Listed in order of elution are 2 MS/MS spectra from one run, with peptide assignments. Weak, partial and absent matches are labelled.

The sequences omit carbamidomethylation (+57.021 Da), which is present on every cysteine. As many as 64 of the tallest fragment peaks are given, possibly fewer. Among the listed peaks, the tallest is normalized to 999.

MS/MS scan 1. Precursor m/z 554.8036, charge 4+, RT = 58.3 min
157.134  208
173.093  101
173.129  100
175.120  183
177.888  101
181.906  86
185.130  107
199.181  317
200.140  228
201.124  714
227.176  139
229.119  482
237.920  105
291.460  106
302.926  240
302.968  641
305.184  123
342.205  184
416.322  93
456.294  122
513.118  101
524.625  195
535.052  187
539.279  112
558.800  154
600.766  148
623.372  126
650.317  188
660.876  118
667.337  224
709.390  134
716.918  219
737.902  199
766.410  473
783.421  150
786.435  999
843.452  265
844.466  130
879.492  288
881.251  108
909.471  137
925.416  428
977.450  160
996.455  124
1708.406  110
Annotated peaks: 175.120 y1 | 456.294 y4 | 305.184 y8+++ | 623.372 y11++ | 709.390 y13++ | 737.902 y14++ | 786.435 y15++ | 524.625 y15+++ | 843.452 y16++ | 227.176 b2 | 199.181 a2
Potential peptides:
1) ILATMNPGGDFGKKELSPALR at M+1 (probable)

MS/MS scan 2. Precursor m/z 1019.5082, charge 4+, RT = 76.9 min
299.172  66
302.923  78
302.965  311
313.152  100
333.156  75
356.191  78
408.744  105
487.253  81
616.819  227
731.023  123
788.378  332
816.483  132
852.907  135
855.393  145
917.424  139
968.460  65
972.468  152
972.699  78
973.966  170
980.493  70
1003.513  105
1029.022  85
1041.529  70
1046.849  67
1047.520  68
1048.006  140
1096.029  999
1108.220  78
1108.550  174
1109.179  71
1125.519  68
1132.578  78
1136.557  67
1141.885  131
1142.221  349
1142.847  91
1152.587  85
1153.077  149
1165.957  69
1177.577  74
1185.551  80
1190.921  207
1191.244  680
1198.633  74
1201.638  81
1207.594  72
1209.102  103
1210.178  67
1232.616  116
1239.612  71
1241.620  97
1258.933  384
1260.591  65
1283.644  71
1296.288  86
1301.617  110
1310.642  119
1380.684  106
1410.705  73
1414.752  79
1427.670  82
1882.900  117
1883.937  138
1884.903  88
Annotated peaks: 816.483 y6 | 408.744 y6++ | 1232.616 y10 | 616.819 y10++ | 788.378 y13++ | 852.907 y14++ | 917.424 y15++ | 973.966 y16++ | 1047.520 y17++ | 1096.029 y18++ | 731.023 y18+++ | 1152.587 y19++ | 1209.102 y20++ | 1108.220 y28+++ | 1141.885 y29+++ | 1190.921 y30+++ | 1258.933 y32+++ | 1301.617 y33+++ | 299.172 b3 | 356.191 b4 | 333.156 int. QGF | 487.253 int. PFLE | 1108.550 y28+++ M+1 | 1142.221 y29+++ M+1
Potential peptides:
1) AVQGFFTSNNATRDFLLPFLEEPMDTEADLQFRPR at M+2 (favoured)
2) AVQGFFTSNN[+0.9840]ATRDFLLPFLEEPMDTEADLQFRPR at M+1 (outside chance)
3) AVQGFFTSN[+0.9840]NATRDFLLPFLEEPMDTEADLQFRPR at M+1 (outside chance)
Deamidation and a 13C precursor both add about 1 Da.

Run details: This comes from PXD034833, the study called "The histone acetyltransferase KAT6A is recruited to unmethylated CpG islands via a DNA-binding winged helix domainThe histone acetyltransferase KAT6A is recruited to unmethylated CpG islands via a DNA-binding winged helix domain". The sample analysed here came from Homo sapiens. Sample conditions: strain: HEK293; material: cells; extract: FLAG immunoprecipitation. The digest was prepared with trypsin. These are HCD spectra acquired on Q Exactive HF.